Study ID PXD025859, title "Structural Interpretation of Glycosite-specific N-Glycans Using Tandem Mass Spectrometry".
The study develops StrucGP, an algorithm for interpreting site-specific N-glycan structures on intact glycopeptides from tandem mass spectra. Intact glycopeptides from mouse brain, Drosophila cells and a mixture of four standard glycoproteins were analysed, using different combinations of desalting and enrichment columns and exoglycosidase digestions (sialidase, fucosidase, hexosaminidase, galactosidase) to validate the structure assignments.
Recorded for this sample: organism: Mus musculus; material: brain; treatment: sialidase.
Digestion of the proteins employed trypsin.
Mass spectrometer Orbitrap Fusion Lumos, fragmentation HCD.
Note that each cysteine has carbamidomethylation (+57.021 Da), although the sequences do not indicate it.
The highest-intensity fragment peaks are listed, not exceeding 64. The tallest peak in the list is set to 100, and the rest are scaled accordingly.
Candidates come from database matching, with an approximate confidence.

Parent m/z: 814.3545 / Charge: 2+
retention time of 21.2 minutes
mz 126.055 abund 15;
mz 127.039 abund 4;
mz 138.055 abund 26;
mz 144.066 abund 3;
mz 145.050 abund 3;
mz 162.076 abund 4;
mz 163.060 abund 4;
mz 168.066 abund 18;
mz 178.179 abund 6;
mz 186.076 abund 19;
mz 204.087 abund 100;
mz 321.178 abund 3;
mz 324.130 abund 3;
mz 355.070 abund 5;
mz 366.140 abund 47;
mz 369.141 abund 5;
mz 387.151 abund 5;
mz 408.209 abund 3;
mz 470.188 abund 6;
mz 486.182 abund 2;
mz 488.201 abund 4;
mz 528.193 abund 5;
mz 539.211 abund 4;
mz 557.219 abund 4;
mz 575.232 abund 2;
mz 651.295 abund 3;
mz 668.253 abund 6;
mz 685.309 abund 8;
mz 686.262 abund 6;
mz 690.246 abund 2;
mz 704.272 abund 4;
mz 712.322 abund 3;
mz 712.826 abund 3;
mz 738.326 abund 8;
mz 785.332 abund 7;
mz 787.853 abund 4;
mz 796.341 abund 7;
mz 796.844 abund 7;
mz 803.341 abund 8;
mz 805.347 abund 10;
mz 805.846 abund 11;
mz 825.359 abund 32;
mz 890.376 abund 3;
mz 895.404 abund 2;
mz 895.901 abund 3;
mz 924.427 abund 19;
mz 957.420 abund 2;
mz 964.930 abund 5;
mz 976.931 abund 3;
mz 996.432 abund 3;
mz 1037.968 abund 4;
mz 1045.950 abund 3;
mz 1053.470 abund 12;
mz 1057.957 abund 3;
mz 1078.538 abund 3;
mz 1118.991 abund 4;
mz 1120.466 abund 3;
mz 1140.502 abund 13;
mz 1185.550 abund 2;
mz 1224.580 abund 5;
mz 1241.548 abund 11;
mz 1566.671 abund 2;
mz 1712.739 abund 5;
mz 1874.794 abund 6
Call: EEQTSEVSSNQ(deam)SSSK (moderate) or EEQTSEVSSN(deam)QSSSK (very low)
Peak labels (top candidate): [(321.18, "y3"), (408.21, "y4"), (651.30, "y6"), (738.33, "y7"), (825.36, "y8"), (924.43, "y9"), (1053.47, "y10"), (1140.50, "y11"), (1241.55, "y12"), (685.31, "y13++"), (387.15, "b3"), (488.20, "b4"), (575.23, "b5"), (704.27, "b6"), (803.34, "b7"), (890.38, "b8"), (369.14, "b3-H2O"), (470.19, "b4-H2O"), (557.22, "b5-H2O"), (686.26, "b6-H2O"), (785.33, "b7-H2O"), (805.35, "precursor-H2O++"), (805.85, "precursor-NH3++")]